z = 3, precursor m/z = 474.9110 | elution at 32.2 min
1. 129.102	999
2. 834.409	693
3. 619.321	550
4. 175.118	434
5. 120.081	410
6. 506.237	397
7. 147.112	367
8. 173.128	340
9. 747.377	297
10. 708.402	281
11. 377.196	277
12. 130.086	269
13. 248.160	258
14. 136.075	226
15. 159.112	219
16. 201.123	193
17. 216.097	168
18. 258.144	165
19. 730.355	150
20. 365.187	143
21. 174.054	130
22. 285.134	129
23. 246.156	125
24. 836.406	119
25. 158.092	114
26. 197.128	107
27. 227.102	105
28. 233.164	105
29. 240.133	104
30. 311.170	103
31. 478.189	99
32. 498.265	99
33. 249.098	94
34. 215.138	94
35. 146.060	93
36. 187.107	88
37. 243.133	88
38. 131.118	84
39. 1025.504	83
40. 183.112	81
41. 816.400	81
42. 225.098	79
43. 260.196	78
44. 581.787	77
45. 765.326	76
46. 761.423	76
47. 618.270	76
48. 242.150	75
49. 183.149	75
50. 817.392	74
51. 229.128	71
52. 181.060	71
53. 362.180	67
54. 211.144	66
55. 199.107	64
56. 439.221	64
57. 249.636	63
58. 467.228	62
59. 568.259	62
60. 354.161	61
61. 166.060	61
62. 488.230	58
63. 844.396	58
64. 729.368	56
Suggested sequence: LFHSLEKEYEK
ID confidence: secure
Chemical formula: C66H99N15O20; Calculated monoisotopic mass: 1421.7191 Da; Explained intensity: 28%; Source protein: Protein Hook homolog 3 (Hook3, Q8BUK6); Location: 643-653; Measured neutral mass: 1421.711 Da; Residues the ladder does not order: L1-F2, L5-K7, Y9-E10
Peak annotations:
y1-H2O: 129.102
immonium F: 120.081
y1: 147.112
y1-NH3: 130.086
immonium Y: 136.075
y2-H2O: 258.144
a2: 233.164
b4^2+: 243.133
y8: 1025.504
y9^2+: 581.787
y3: 439.221
y4: 568.259

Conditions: Species of origin: Mus musculus. Recorded for this sample: material: male germ cells; fraction: fraction 2. Proteolysis: trypsin. Instrument: Q Exactive HF, HCD.